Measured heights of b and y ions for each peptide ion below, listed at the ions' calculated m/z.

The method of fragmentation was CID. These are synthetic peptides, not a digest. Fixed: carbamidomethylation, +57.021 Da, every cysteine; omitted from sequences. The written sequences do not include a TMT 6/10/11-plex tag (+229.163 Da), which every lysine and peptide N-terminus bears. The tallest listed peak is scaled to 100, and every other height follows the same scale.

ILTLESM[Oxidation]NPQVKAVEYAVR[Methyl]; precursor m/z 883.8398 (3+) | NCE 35
(288.203,1) (y2)
(343.254,36) (b1)
(359.240,3) (y3)
(456.338,33) (b2)
(522.303,33) (y4)
(557.386,31) (b3)
(589.858,15) (y8²⁺)
(639.393,15) (y9²⁺)
(651.346,12) (y5)
(670.470,23) (b4)
(703.422,5) (y10²⁺)
(750.414,22) (y6)
(751.948,100) (y11²⁺)
(799.513,64) (b5)
(808.970,41) (y12²⁺)
(821.452,32) (y7)
(886.545,12) (b6)
(915.034,27) (b12²⁺)
(926.003,44) (y14²⁺)
(950.553,26) (b13²⁺)
(990.525,20) (y15²⁺)
(1000.087,26) (b14²⁺)
(1033.580,20) (b7)
(1047.067,28) (y16²⁺)
(1064.608,49) (b15²⁺)
(1097.591,47) (y17²⁺)
(1146.140,21) (b16²⁺)
(1147.623,36) (b8)
(1154.133,91) (y18²⁺)
(1178.709,54) (y8)
(1181.658,29) (b17²⁺)
(1231.193,29) (b18²⁺)
(1244.676,1) (b9)
(1277.778,13) (y9)
(1372.734,3) (b10)
(1405.836,4) (y10)
(1471.803,2) (b11)
(1502.889,12) (y11)
(1616.932,2) (y12)

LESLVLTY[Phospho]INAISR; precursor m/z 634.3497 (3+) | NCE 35
(262.151,35) (y2)
(343.254,1) (b1)
(375.235,29) (y3)
(446.272,17) (y4)
(458.718,4) (y7²⁺)
(472.297,6) (b2)
(509.242,67) (y8²⁺)
(559.329,14) (b3)
(560.315,52) (y5)
(565.784,72) (y9²⁺)
(615.318,46) (y10²⁺)
(671.860,22) (y11²⁺)
(672.413,29) (b4)
(673.399,43) (y6)
(715.376,4) (y12²⁺)
(771.481,100) (b5)
(884.565,51) (b6)
(916.429,25) (y7)
(985.613,6) (b7)
(1017.477,20) (y8)
(1130.561,4) (y9)
(1228.643,3) (b8)
(1229.629,3) (y10)

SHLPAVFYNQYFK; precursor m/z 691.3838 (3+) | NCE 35
(262.176,1) (y2²⁺)
(284.176,1) (b3²⁺)
(332.703,2) (b4²⁺)
(368.221,15) (b5²⁺)
(376.276,32) (y1)
(407.737,1) (y4²⁺)
(417.755,30) (b6²⁺)
(454.261,6) (b2)
(464.758,2) (y5²⁺)
(491.290,39) (b7²⁺)
(523.344,77) (y2)
(546.290,5) (y6²⁺)
(567.345,27) (b3)
(572.821,28) (b8²⁺)
(619.824,5) (y7²⁺)
(629.843,32) (b9²⁺)
(664.398,3) (b4)
(669.358,9) (y8²⁺)
(686.407,5) (y3)
(693.872,6) (b10²⁺)
(735.435,6) (b5)
(753.403,17) (y10²⁺)
(775.404,100) (b11²⁺)
(809.945,1) (y11²⁺)
(814.466,15) (y4)
(834.503,27) (b6)
(848.938,33) (b12²⁺)
(928.509,18) (y5)
(981.572,14) (b7)
(1091.572,7) (y6)
(1144.635,6) (b8)
(1238.641,3) (y7)
(1258.678,3) (b9)

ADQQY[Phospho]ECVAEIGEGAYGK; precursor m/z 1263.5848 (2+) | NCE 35
(376.276,4) (y1)
(416.234,10) (b2)
(433.297,5) (y2)
(544.293,3) (b3)
(596.361,8) (y3)
(667.398,2) (y4)
(672.351,5) (b4)
(724.419,17) (y5)
(741.877,1) (y12²⁺)
(806.398,1) (y13²⁺)
(853.462,3) (y6)
(910.483,43) (y7)
(915.381,7) (b5)
(927.913,2) (y14²⁺)
(991.942,4) (y15²⁺)
(1023.567,22) (y8)
(1044.424,11) (b6)
(1055.971,3) (y16²⁺)
(1113.485,6) (y17²⁺)
(1152.610,18) (y9)
(1204.454,14) (b7)
(1223.647,100) (y10)
(1303.523,11) (b8)
(1322.715,6) (y11)
(1374.560,14) (b9)
(1482.746,8) (y12)
(1503.602,20) (b10)
(1611.789,5) (y13)
(1616.687,21) (b11)
(1673.708,4) (b12)
(1802.751,8) (b13)
(1854.818,3) (y14)
(1859.772,1) (b14)
(1930.809,4) (b15)

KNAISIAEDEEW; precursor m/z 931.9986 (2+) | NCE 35
(543.358,16) (b6²⁺)
(578.209,7) (y4)
(578.876,14) (b7²⁺)
(587.428,4) (b1)
(643.398,25) (b8²⁺)
(700.911,100) (b9²⁺)
(701.471,9) (b2)
(765.432,60) (b10²⁺)
(772.508,8) (b3)
(778.289,2) (y6)
(829.954,80) (b11²⁺)
(885.592,18) (b4)
(891.373,1) (y7)
(972.624,9) (b5)
(978.405,1) (y8)
(1085.708,11) (b6)
(1156.745,8) (b7)
(1285.788,4) (b8)
(1400.815,3) (b9)
(1529.858,2) (b10)
(1658.900,1) (b11)